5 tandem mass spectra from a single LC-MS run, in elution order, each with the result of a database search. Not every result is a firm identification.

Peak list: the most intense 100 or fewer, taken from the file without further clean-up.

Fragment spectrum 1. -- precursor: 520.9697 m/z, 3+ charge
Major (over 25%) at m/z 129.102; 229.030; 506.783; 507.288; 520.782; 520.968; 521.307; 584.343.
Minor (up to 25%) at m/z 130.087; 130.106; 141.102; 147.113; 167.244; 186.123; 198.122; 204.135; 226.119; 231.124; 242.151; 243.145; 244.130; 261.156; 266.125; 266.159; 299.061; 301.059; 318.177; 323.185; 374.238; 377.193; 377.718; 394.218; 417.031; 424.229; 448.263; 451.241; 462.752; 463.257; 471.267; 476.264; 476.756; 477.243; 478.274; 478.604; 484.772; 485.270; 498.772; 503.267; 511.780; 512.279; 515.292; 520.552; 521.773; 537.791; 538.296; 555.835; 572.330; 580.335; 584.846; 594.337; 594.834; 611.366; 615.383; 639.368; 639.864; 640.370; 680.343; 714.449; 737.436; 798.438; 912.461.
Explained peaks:
ion	m/z
y1 +K	147.113
y2 +N	261.156
y3 +I	374.238
y5 +QI	615.383
y6 +V	714.449
y11^2	584.343
y13^3 +HQ	478.274
b2 +KH	266.159
b3 +Q	394.218
b8^2	424.229
b10^2 +VQ	537.791
b11^2 +I	594.337
y1-18	129.102
y1-17	130.087
y2-18	243.145
y2-17	244.130
y12-17^2	639.864
b3-17	377.193
precursor-17^3	515.292
precursor^3	520.968
y1-18 13C	130.106
y13^3 13C	478.604
b10^2 13C	538.296
y11^2 13C	584.846
b11^2 13C	594.834
y12-17^2 13C	640.370
Likeliest peptide: KHQPGGGK[Carbamidomethyl]VQIINK, tentative; alternatively K[Carbamidomethyl]HQPGGGKVQIINK, doubtful; alternatively [Carbamidomethyl]-KHQPGGGKVQIINK, doubtful; alternatively KH[Carbamidomethyl]QPGGGKVQIINK, doubtful

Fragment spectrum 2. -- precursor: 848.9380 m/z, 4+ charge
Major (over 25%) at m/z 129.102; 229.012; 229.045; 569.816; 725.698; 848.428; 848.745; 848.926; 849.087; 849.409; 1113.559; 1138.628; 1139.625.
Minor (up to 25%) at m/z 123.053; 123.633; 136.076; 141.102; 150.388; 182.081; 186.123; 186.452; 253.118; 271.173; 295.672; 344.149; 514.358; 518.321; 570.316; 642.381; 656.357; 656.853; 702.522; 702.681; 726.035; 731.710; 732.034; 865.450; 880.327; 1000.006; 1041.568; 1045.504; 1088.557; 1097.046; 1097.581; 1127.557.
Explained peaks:
ion	m/z
y8	1041.568
y9 +P	1138.628
y9^2	569.816
y21^2	1097.581
y32^3	1088.557
b13^2	656.357
b21^2	1000.006
b24^2 +PSA	1127.557
y2-17	271.173
y9^2 13C	570.316
b13^2 13C	656.853
y9 13C	1139.625
Likeliest peptide: KRAGSRAGTEPSLPQGSSSSGPSAPPEEIWVLR as its M+1 isotope, tentative

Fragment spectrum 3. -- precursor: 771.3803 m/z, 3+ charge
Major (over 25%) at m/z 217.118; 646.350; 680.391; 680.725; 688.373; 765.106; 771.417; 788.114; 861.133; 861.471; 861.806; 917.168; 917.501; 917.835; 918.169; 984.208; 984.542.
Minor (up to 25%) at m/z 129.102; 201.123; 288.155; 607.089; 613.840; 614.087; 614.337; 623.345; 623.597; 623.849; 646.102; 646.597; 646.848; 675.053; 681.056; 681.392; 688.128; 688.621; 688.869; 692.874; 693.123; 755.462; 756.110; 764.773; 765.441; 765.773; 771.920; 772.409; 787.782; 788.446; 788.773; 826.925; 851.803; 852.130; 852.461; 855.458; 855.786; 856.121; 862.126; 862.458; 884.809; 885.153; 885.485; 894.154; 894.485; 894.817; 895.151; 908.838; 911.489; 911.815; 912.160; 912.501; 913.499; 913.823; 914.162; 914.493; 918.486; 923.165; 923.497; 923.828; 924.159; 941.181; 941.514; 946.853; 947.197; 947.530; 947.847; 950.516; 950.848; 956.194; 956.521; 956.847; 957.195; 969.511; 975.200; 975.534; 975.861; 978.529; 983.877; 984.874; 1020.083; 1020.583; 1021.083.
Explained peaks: nothing assigned
Likeliest peptide: no reliable match

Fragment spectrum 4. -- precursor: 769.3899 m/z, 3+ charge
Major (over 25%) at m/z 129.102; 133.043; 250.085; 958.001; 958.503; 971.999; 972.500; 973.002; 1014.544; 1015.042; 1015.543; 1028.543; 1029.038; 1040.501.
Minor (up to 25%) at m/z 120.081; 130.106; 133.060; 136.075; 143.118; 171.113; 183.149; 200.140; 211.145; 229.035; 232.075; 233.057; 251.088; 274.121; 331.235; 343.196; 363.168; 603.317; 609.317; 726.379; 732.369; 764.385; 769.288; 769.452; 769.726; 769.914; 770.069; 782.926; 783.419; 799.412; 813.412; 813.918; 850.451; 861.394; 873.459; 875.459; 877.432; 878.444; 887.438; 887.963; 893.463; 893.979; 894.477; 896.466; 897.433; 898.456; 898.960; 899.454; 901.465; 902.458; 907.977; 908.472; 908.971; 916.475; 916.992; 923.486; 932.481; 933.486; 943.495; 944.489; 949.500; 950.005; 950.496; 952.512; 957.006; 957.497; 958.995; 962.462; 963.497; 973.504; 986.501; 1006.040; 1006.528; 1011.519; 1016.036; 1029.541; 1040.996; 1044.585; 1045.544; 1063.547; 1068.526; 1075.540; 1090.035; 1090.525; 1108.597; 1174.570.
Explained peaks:
ion	m/z
y2 +C[Carbamidomethyl]A	250.085
y3 +I	363.168
y7	897.433
y15^2	893.463
y16^2 +W	986.501
b2 +VA	171.113
b7	875.459
b8 +G	932.481
b9 +L	1045.544
b13^2	782.926
b15^2 +YS	907.977
b16^2 +Q	971.999
b17^2 +I	1028.543
y2-18	232.075
b16-17^2	963.497
a2	143.118
immonium C(cam)	133.043
immonium Y	136.075
y2 13C	251.088
b15^2 13C	908.472
b15^2 13C2	908.971
b8 13C	933.486
b16^2 13C	972.500
b16^2 13C2	973.002
b16^2 13C3	973.504
b17^2 13C	1029.038
b17^2 13C2	1029.541
Likeliest peptide: VAYWRQAGLSYIRYSQIC[Carbamidomethyl]A as its M+1 isotope, confident
Modified residues: carbamidomethylation on C18

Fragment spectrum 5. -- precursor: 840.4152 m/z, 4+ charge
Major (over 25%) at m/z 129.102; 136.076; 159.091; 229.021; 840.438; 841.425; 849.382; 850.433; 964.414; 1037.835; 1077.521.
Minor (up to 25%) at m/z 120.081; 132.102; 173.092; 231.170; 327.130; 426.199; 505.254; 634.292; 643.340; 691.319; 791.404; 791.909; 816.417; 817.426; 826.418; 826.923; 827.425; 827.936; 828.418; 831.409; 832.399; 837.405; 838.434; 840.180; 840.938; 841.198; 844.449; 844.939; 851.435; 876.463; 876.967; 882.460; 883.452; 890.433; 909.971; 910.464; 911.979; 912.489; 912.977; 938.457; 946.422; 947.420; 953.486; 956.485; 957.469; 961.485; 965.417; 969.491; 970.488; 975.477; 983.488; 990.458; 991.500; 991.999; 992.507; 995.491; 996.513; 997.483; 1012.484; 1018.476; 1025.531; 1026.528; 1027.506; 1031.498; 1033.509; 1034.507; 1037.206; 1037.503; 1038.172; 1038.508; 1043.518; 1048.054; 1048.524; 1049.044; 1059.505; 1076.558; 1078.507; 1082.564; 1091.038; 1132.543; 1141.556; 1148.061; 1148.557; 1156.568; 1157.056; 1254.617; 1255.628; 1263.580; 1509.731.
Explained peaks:
ion	m/z
y4	505.254
y5 +E	634.292
y6 +G	691.319
y8 +GT	849.382
y9 +D	964.414
y10 +I	1077.521
y11 +W	1263.580
y22^2	1254.617
b7	850.433
b15^2	844.449
b16^2 +M	909.971
b17^2 +Y	991.500
b18^2 +I	1048.054
y9-18	946.422
y10-18	1059.505
b2-18^2	120.081
immonium Y	136.076
immonium W	159.091
b7 13C	851.435
y9-18 13C	947.420
y9 13C	965.417
b17^2 13C	991.999
b17^2 13C2	992.507
Likeliest peptide: KQVYMSLPQGEKVQAMYIWIDGTGEGLRC[Carbamidomethyl] as its M+1 isotope, fairly confident
Modified residues: carbamidomethylation on C29

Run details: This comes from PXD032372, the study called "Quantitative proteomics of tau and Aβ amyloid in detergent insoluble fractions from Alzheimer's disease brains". Material from Homo sapiens was analysed. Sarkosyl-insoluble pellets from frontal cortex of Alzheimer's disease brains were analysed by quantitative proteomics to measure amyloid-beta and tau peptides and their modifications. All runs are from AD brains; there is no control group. Recorded for this sample: material: frontal cortex; clinical group: Alzheimer's disease. Cleaved with Lys-N. Instrument: Orbitrap Eclipse, HCD.